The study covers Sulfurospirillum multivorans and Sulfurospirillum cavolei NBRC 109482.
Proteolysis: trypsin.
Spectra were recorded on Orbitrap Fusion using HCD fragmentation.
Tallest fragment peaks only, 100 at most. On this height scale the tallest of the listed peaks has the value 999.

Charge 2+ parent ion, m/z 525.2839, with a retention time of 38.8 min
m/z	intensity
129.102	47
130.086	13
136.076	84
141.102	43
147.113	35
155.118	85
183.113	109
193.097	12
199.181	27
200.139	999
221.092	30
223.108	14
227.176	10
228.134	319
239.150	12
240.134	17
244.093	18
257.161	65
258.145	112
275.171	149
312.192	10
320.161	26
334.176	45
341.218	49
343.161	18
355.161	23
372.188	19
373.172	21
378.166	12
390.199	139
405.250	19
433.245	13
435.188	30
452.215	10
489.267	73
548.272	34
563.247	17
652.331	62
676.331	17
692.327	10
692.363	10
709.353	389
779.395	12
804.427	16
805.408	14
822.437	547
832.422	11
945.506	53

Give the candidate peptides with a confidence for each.
NIIGYVDQK 0.99

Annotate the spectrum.
129.102: y1-H2O
130.086: y1-NH3
136.076: Y immonium
147.113: y1
193.097: int. GY-CO
199.181: int. II-CO
200.139: a2
221.092: int. GY
227.176: int. II
228.134: b2
244.093: int. DQ
257.161: y2-H2O
258.145: y2-NH3
275.171: y2
320.161: int. GYV
334.176: int. IGY
341.218: b3
343.161: int. VDQ
372.188: y3-H2O
373.172: y3-NH3
378.166: int. YVD
390.199: y3
433.245: int. IGYV
435.188: int. GYVD
489.267: y4
652.331: y5
692.327: y6-NH3
709.353: y6
804.427: y7-H2O
805.408: y7-NH3
822.437: y7

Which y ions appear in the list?
y1, y2, y3, y4, y5, y6 and y7.

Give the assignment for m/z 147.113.
Ion y1 is the peak at m/z 147.113: the last residue (K), charge 1+.

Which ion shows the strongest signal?
The peak at m/z 200.139 is assigned to a2, which represents the first 2 residues (NI), charge 1+, minus CO.

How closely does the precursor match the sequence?
The computed m/z is 525.2849; the error is therefore -2.0 ppm.